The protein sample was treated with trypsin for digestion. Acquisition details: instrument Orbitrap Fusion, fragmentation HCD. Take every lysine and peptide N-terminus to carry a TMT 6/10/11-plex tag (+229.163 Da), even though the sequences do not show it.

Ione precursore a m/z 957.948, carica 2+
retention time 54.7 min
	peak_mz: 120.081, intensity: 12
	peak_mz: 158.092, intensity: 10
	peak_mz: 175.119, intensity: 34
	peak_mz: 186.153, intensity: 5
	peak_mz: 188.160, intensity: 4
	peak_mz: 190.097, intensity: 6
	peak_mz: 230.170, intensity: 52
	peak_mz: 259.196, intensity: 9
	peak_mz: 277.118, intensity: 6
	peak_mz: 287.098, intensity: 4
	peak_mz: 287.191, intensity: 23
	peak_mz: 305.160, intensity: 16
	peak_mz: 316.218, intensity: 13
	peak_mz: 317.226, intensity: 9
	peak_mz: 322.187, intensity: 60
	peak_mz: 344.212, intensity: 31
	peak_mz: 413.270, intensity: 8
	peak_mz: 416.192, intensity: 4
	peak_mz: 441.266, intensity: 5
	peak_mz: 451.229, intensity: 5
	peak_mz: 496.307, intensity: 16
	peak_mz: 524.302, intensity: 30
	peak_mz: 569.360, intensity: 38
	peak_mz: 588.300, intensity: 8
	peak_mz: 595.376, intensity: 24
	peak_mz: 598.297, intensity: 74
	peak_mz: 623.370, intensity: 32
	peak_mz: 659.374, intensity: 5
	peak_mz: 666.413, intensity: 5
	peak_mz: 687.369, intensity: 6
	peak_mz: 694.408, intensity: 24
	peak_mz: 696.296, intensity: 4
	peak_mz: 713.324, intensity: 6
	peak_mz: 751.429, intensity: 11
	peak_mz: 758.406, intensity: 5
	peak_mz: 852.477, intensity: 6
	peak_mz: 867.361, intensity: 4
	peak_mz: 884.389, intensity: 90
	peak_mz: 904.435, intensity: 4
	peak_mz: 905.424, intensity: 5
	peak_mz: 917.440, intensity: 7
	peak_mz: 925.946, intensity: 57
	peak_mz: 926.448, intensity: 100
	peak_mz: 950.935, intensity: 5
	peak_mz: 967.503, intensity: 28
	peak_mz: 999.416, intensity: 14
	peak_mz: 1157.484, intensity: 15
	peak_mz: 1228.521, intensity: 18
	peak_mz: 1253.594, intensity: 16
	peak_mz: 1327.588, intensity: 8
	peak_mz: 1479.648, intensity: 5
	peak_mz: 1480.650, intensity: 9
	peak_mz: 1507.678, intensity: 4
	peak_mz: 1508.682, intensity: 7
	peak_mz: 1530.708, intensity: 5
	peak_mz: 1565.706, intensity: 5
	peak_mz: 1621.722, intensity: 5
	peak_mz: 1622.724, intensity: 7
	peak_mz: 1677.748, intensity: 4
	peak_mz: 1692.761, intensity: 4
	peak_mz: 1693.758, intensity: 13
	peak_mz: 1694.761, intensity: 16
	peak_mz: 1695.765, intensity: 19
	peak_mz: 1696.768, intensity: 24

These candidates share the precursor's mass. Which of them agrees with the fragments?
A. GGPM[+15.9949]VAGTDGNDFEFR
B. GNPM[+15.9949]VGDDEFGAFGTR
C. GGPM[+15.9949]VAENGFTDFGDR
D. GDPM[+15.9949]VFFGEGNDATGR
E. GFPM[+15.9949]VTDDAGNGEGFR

Option A: GGPM[+15.9949]VAGTDGNDFEFR.

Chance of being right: 99%
Annotated peaks: [(175.119, "y1"), (322.187, "y2"), (451.229, "y3"), (598.297, "y4"), (713.324, "y5"), (884.389, "y7"), (999.416, "y8"), (1157.484, "y10"), (1228.521, "y11"), (1327.588, "y12"), (287.191, "b1"), (344.212, "b2"), (441.266, "b3"), (588.300, "b4"), (687.369, "b5"), (758.406, "b6"), (158.092, "y1-NH3"), (305.160, "y2-NH3"), (696.296, "y5-NH3"), (867.361, "y7-NH3"), (1507.678, "y14-CH4SO"), (524.302, "b4-CH4SO"), (623.370, "b5-CH4SO"), (694.408, "b6-CH4SO"), (751.429, "b7-CH4SO"), (852.477, "b8-CH4SO"), (967.503, "b9-CH4SO"), (1253.594, "b12-CH4SO"), (259.196, "a1"), (316.218, "a2"), (413.270, "a3"), (659.374, "a5"), (925.946, "p-CH4SO(2+)"), (277.118, "int. FE"), (287.098, "int. DGN"), (120.081, "F immonium"), (230.170, "whole tag"), (926.448, "p-CH4SO(2+) 13C"), (1508.682, "y14-CH4SO 13C")]